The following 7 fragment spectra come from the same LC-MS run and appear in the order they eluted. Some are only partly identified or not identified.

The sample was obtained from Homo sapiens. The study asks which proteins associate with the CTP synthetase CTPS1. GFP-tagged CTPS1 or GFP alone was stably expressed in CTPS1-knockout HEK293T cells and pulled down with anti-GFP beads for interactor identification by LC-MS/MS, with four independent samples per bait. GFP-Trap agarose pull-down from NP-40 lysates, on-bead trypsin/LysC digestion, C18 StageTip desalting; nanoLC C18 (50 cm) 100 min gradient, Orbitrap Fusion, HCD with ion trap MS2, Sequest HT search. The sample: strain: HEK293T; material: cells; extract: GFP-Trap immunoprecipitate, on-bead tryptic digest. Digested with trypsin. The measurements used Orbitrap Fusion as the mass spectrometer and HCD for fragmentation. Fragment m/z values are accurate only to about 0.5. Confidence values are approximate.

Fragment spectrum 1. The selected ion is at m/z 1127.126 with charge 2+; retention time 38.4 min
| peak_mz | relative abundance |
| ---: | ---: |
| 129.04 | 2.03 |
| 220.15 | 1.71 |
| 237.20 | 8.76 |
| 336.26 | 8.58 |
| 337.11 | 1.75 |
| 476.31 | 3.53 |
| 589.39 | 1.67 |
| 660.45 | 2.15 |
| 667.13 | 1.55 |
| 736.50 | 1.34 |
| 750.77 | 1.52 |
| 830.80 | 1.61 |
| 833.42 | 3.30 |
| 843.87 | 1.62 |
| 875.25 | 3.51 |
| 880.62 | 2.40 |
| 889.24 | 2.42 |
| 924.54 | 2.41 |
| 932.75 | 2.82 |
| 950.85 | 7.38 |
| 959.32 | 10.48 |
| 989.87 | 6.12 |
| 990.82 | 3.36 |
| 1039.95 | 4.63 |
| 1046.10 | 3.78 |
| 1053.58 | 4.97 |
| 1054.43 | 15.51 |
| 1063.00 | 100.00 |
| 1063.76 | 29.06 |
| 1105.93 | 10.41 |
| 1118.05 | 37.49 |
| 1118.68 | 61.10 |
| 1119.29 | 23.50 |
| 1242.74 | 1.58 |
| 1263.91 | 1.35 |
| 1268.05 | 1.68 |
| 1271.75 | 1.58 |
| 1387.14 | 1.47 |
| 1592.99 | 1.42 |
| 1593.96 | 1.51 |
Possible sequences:
1) VHVPARPYRVLNNFISNQK selected as M+1 (99%)
Annotation: 589.39 (y5); 736.50 (y6); 875.25 (y14++); 959.32 (y16++); 237.20 (b2); 336.26 (b3); 660.45 (b6); 889.24 (b15++); 932.75 (b16++); 989.87 (b17++); 1053.58 (b18++); 129.04 (y1-H2O); 833.42 (y7-NH3); 1271.75 (b11-NH3); 1118.05 (precursor-H2O++)

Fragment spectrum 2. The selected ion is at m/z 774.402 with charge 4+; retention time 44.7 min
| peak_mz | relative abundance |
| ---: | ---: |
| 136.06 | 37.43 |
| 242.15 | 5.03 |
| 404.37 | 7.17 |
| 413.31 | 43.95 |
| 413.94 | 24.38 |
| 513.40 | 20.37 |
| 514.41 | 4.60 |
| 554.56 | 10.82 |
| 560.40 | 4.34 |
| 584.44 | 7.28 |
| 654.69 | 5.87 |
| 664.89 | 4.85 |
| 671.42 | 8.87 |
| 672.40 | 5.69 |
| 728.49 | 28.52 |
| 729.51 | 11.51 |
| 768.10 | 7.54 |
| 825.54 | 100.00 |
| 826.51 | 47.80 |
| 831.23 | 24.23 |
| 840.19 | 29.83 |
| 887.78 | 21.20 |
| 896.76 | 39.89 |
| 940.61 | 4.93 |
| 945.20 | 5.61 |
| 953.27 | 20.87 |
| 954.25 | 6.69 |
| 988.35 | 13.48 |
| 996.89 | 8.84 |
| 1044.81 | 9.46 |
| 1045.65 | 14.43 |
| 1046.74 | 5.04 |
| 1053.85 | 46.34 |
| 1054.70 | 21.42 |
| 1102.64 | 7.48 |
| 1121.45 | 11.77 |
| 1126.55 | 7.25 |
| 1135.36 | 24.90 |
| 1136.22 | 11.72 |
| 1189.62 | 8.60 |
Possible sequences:
1) TGRHGANKENLELNGSILSGGYPGSAPLQR selected as M+1 (80%)
Annotation: 513.40 (y4); 584.44 (y5); 671.42 (y6); 728.49 (y7); 825.54 (y8); 413.31 (y8++); 1045.65 (y10); 1102.64 (y11); 1189.62 (y12); 654.69 (b12++); 768.10 (b14++); 840.19 (b16++); 560.40 (b16+++); 896.76 (b17++); 953.27 (b18++); 996.89 (b19++); 664.89 (b19+++); 1053.85 (b21++); 1135.36 (b22++); 831.23 (b16-H2O++); 1044.81 (b21-H2O++); 136.06 (imm. Y); 514.41 (y4 iso1); 729.51 (y7 iso1); 826.51 (y8 iso1); 1046.74 (y10 iso1)

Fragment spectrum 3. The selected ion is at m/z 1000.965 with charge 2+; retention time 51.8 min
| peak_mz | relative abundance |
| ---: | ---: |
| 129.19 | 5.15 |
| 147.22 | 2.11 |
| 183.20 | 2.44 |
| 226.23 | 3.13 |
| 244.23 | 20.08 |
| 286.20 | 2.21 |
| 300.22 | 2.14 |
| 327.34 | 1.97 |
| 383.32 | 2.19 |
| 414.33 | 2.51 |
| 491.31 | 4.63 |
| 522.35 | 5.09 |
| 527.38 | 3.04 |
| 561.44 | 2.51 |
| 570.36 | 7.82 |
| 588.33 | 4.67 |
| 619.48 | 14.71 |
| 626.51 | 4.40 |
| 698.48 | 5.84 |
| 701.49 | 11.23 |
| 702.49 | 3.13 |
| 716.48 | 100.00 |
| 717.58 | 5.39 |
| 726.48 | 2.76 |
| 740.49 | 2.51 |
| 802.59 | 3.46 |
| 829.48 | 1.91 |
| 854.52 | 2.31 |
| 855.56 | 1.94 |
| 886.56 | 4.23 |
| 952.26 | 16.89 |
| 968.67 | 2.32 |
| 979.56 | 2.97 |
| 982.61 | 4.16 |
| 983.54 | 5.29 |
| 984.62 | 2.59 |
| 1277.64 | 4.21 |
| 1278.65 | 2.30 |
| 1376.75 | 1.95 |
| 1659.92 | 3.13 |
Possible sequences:
1) KVVEAVNS[+79.9663]DSDSEFGIPK (75%)
2) KVVEAVNSDSDS[+79.9663]EFGIPK (10%)
3) KVVEAVNSDS[+79.9663]DSEFGIPK (10%)
Localization is not certain.
Annotation under the best match: 147.22 (y1); 244.23 (y2); 414.33 (y4); 561.44 (y5); 979.56 (y9); 327.34 (b3); 527.38 (b5); 626.51 (b6); 740.49 (b7); 129.19 (y1-H2O); 226.23 (y2-H2O); 1277.64 (y12-H3PO4); 1376.75 (y13-H3PO4); 1659.92 (b16-H3PO4); 952.26 (precursor-H3PO4++); 1278.65 (y12-H3PO4 iso1)

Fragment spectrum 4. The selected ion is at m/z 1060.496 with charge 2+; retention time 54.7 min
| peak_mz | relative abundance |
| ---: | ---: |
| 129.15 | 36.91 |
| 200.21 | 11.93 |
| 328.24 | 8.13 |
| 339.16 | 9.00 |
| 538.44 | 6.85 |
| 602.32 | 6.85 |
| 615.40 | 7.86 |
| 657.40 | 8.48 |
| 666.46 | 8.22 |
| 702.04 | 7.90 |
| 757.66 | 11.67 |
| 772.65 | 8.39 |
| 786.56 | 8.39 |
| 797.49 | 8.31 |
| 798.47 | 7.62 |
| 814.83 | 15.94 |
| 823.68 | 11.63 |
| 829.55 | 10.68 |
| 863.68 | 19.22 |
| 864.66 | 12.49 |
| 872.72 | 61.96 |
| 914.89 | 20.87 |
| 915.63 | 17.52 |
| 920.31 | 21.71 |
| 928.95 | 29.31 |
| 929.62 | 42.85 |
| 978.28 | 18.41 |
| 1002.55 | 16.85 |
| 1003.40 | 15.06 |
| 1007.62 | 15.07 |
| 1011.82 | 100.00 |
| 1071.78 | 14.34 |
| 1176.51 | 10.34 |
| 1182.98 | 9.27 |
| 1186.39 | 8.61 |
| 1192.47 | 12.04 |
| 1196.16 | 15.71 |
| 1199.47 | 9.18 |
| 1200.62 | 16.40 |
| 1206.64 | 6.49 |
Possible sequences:
1) AKKPIKYLEES[+79.9663]DEDDLF (90%)
Annotation: 920.31 (y7); 200.21 (b2); 328.24 (b3); 538.44 (b5); 666.46 (b6); 829.55 (b7); 1071.78 (b9); 1200.62 (b10); 757.66 (b13-H3PO4++); 872.72 (b15-H3PO4++); 928.95 (b16-H3PO4++); 1011.82 (precursor-H3PO4++)

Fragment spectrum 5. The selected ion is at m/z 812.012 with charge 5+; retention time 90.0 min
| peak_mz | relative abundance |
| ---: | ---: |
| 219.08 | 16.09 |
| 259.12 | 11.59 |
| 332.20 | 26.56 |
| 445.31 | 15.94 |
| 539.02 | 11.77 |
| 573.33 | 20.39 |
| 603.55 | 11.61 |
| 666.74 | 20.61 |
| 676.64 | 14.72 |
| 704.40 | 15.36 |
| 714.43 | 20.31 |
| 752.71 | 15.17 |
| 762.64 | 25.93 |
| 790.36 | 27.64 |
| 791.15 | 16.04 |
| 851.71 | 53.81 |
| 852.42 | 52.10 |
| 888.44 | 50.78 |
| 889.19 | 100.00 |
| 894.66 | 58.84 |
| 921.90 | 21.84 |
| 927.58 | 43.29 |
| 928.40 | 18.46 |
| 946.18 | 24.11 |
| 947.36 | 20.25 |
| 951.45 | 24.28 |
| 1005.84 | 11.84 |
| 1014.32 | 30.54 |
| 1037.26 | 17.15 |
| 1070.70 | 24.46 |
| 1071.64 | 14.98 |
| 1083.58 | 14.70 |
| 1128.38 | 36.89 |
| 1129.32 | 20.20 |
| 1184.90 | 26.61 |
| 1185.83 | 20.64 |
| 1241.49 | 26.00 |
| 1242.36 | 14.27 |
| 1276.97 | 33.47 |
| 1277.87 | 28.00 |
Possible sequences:
1) M[+15.9949]ALIQMGSVEEAVQALIDLHNHDLGENHHLRVSFSK selected as M+1 (85%)
Annotation: 762.64 (y13++); 1014.32 (y17++); 1070.70 (y18++); 714.43 (y18+++); 1128.38 (y19++); 1184.90 (y20++); 790.36 (y20+++); 1241.49 (y21++); 1276.97 (y22++); 851.71 (y22+++); 927.58 (y24+++); 1037.26 (y27+++); 219.08 (b2); 332.20 (b3); 445.31 (b4); 573.33 (b5); 704.40 (b6); 539.02 (b10++); 603.55 (b11++); 1083.58 (b20++); 752.71 (y19+++ or b14++); 888.44 (y15++ or y23-H2O+++)

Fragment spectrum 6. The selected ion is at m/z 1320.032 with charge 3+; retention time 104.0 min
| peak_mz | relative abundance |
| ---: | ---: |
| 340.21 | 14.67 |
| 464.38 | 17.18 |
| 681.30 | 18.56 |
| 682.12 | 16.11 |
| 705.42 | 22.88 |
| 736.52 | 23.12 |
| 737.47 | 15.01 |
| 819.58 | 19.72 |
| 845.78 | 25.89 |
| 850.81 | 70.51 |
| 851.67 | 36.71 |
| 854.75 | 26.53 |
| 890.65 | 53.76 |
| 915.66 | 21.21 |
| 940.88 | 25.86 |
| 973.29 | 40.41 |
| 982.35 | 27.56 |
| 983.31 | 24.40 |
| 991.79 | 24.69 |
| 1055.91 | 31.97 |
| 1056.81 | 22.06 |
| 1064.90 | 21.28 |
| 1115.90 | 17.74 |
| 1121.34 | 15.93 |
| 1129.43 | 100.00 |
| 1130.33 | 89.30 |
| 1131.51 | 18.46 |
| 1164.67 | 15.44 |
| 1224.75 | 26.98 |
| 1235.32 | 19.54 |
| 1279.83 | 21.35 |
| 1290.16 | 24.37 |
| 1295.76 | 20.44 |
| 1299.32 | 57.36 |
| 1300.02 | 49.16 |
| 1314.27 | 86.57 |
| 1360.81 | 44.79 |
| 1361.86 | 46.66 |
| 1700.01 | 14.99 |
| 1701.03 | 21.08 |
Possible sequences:
1) GLDISHISQ[+0.9840]RLESLSAATTFEPLEPVKDTDIQGFLK selected as M+1 (70%)
2) GLDISHISQRLESLSAATTFEPLEPVKDTDIQGFLK selected as M+2 (20%)
The extra dalton could be deamidation or an isotope peak.
Annotation under the best match: 464.38 (y4); 705.42 (y6); 1164.67 (y10); 1360.81 (y12); 681.30 (y12++); 1700.01 (y15); 850.81 (y15++); 1224.75 (y33+++); 736.52 (b7); 819.58 (b15++); 890.65 (b17++); 940.88 (b18++); 991.79 (b19++); 1064.90 (b20++); 1129.43 (b21++); 1299.32 (b24++); 1290.16 (b24-H2O++); 1361.86 (y12 iso1)

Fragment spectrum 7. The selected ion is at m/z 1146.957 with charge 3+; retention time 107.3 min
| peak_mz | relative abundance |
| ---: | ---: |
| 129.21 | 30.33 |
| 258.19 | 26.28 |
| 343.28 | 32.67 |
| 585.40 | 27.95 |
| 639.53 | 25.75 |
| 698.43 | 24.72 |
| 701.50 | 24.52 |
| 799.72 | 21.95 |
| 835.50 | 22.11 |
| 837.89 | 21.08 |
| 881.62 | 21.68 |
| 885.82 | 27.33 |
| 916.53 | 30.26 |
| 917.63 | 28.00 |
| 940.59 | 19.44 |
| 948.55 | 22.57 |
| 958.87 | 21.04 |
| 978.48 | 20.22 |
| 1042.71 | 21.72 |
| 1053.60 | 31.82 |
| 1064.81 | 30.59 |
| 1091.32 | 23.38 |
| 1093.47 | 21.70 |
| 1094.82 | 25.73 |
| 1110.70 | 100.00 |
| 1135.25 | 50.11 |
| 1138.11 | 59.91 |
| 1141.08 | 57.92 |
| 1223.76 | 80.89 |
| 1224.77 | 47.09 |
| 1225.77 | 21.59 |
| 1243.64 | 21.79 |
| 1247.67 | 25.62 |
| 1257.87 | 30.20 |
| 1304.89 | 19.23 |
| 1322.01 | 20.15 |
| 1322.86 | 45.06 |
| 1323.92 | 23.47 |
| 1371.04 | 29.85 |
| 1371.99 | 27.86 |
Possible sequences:
1) LSGIVDIKNGFLLLNDSNTTVLGGEVEHLIEK selected as M+1 (85%)
Annotation: 639.53 (y5); 1053.60 (y9); 1110.70 (y10); 1223.76 (y11); 1322.86 (y12); 1091.32 (y20++); 258.19 (b3); 585.40 (b6); 698.43 (b7); 940.59 (b9); 1257.87 (b12); 799.72 (b15++); 129.21 (y1-H2O); 1304.89 (y12-H2O); 948.55 (b18-H2O++); 978.48 (y18++ or y8-H2O); 1371.04 (y25++ or b13); 1141.08 (precursor-H2O+++); 1224.77 (y11 iso1); 1323.92 (y12 iso1)